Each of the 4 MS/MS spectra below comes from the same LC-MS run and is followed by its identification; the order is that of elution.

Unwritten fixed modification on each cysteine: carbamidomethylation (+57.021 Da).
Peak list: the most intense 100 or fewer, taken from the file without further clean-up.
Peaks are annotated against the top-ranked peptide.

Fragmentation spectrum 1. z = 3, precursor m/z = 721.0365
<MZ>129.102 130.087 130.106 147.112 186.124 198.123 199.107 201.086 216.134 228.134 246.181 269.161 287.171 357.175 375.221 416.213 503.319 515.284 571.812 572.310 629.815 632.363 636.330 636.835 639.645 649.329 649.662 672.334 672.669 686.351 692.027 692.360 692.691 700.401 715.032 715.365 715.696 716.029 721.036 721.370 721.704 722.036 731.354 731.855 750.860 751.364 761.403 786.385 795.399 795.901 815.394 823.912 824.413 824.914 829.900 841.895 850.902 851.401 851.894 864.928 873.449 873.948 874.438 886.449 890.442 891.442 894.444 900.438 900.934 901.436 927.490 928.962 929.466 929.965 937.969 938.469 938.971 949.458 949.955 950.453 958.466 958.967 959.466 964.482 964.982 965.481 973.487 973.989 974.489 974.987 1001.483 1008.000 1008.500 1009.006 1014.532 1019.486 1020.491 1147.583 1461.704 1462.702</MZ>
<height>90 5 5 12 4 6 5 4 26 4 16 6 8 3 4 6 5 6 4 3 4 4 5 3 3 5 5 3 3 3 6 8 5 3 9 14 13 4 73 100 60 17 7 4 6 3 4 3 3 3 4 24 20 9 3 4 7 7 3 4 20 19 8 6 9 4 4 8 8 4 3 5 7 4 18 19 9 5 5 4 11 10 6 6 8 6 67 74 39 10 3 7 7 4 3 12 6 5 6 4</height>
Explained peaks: 147.112 (y1), 375.221 (y3), 503.319 (y4), 632.363 (y5), 761.403 (y6), 815.394 (b7), 829.900 (b15++), 1008.000 (b18++), 129.102 (y1-H2O), 130.087 (y1-NH3), 715.032 (precursor-H2O+++), 715.365 (precursor-NH3+++), 721.036 (precursor+++), 130.106 (y1-H2O isotope), 715.696 (precursor-NH3+++ isotope), 716.029 (precursor-NH3+++ 2nd isotope), 721.370 (precursor+++ isotope), 721.704 (precursor+++ 2nd isotope), 722.036 (precursor+++ 3rd isotope), 1008.500 (b18++ isotope), 1009.006 (b18++ 2nd isotope)
Rank 1: QLQESQTSGDVKVEEKLDK, 0.90
PTMs: none
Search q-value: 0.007
Residues the ladder does not order: Q1-T7, S8-V13, L17-D18

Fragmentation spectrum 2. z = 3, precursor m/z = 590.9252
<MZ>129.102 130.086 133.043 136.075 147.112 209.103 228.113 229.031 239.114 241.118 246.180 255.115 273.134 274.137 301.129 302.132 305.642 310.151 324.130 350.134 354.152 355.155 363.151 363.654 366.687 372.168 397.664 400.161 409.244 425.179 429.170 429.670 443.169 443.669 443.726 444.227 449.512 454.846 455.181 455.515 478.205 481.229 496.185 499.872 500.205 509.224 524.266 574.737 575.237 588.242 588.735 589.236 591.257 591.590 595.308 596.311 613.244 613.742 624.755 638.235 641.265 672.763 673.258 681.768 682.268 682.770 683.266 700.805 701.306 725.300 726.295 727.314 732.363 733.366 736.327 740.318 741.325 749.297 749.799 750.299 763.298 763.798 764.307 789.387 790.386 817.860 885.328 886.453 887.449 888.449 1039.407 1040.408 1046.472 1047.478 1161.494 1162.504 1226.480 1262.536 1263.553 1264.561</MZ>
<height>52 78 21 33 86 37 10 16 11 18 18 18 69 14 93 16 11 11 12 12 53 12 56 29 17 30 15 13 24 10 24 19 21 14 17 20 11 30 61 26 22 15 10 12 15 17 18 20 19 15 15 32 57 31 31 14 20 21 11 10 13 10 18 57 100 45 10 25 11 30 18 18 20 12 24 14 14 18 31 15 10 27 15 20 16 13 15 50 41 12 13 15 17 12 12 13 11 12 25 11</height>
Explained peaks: 147.112 (y1), 246.180 (y2), 409.244 (y3), 524.266 (y4), 595.308 (y5), 732.363 (y6), 366.687 (y6++), 789.387 (y7), 443.726 (y8++), 1046.472 (y9), 1161.494 (y10), 1262.536 (y11), 301.129 (b2), 372.168 (b3), 509.224 (b4), 255.115 (b4++), 305.642 (b5++), 725.300 (b6), 363.151 (b6++), 885.328 (b7), 443.169 (b7++), 1039.407 (b9), 588.735 (b10++), 681.768 (b12++), 763.298 (b13++), 129.102 (y1-H2O), 130.086 (y1-NH3), 727.314 (y13-NH3++), 354.152 (b3-H2O), 672.763 (b12-H2O++), 273.134 (a2), 481.229 (a4), 209.103 (internal AH), 239.114 (internal HT), 310.151 (internal AHT), 324.130 (internal HAD), 350.134 (internal ADY), 425.179 (internal AHTD), 478.205 (internal PGHAD), 641.265 (internal PGHADY), 133.043 (immonium C(cam)), 136.075 (immonium Y), 274.137 (a2 isotope), 302.132 (b2 isotope), 355.155 (b3-H2O isotope), 363.654 (b6++ isotope), 443.669 (b7++ isotope), 596.311 (y5 isotope), 733.366 (y6 isotope), 790.386 (y7 isotope), 1040.408 (b9 isotope), 1047.478 (y9 isotope), 1162.504 (y10 isotope)
Rank 1: HYAHTDCPGHADYVK, 0.99
PTMs: only the fixed ones
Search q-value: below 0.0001
Residues the ladder does not order: H1-Y2

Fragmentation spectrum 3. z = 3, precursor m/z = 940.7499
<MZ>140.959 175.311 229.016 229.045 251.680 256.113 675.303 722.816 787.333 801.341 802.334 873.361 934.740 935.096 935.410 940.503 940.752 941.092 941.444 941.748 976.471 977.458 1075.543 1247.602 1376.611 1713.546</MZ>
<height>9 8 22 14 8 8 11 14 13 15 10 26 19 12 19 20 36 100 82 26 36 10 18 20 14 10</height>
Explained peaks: 675.303 (y6), 976.471 (y9), 1075.543 (y10), 1247.602 (y12), 801.341 (b7), 722.816 (b12++), 787.333 (b13++), 873.361 (b15++), 934.740 (precursor-H2O+++), 940.752 (precursor+++), 941.092 (precursor+++ isotope)
Rank 1: AGREEEEKEQEEEGDVSTLEQGEGR, 0.90
PTMs: none
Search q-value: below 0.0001
Residues the ladder does not order: A1-E7, K8-E12, G14-D15, S17-L19, E20-R25

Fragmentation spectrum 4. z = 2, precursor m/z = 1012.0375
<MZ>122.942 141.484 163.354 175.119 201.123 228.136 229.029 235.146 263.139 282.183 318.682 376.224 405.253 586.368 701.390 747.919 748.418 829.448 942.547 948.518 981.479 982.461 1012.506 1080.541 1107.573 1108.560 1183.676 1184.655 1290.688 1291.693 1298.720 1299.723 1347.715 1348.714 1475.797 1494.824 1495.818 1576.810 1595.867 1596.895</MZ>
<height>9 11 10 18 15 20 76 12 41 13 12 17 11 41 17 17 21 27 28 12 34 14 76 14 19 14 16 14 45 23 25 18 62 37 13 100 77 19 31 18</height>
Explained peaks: 175.119 (y1), 981.479 (y8), 1080.541 (y9), 1290.688 (y11), 1347.715 (y12), 1576.810 (y14), 263.139 (b2), 376.224 (b3), 235.146 (a2), 1291.693 (y11 isotope), 1348.714 (y12 isotope)
Rank 1: VYIATQGPIVSTVADFWR, 0.90
PTMs: none
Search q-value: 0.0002
Residues the ladder does not order: V1-Y2, T5-Q6, P8-I9, S11-W17

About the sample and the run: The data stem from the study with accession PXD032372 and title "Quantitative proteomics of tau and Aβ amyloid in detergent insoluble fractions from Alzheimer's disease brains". This one is from Homo sapiens. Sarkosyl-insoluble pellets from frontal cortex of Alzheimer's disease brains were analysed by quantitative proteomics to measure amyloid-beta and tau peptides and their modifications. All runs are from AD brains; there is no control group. Experimental condition: material: frontal cortex; clinical group: Alzheimer's disease. The proteins had been digested by trypsin. Measured on Orbitrap Eclipse (HCD).